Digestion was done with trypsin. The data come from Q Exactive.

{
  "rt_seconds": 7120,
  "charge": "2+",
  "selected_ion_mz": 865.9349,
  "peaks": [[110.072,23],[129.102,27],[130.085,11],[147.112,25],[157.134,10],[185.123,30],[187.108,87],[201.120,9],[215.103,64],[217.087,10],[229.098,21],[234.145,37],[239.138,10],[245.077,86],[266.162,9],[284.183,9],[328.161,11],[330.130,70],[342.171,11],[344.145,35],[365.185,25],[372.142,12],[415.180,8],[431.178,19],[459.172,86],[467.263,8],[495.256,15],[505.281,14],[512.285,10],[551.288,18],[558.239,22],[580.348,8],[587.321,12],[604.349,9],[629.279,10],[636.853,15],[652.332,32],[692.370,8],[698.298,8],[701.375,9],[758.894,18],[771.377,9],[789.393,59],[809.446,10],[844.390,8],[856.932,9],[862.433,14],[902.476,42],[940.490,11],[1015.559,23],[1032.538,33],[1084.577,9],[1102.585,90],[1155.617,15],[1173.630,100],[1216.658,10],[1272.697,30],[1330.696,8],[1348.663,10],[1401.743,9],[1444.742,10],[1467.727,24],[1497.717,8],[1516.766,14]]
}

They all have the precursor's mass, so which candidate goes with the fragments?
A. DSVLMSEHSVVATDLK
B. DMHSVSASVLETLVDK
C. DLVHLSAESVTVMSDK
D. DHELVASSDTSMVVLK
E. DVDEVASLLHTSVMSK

E

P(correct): 0.99
Ion assignments:
147.11: y1
234.15: y2
365.19: y3
551.29: y5
652.33: y6
789.39: y7
902.48: y8
1015.56: y9
1102.59: y10
1173.63: y11
587.32: y11^2
1272.70: y12
636.85: y12^2
1401.74: y13
701.38: y13^2
1516.77: y14
758.89: y14^2
215.10: b2
330.13: b3
459.17: b4
558.24: b5
629.28: b6
1497.72: b14
129.10: y1-18
130.09: y1-17
771.38: y7-18
1084.58: y10-18
1155.62: y11-18
692.37: y13-18^2
698.30: b7-18
1348.66: b13-18
187.11: a2
431.18: a4
856.93: precursor-18^2
245.08: internal-DE
344.15: internal-VDE
415.18: internal-DEVA
110.07: imm. H
Apparently also in the isolation window: LAVNNIAGIEEVNMIK (2+), giving y4 505.28, b5 512.29, y5 604.35, y7 862.43, y9 1032.54, y11 1216.66, y12 1330.70, y13 1444.74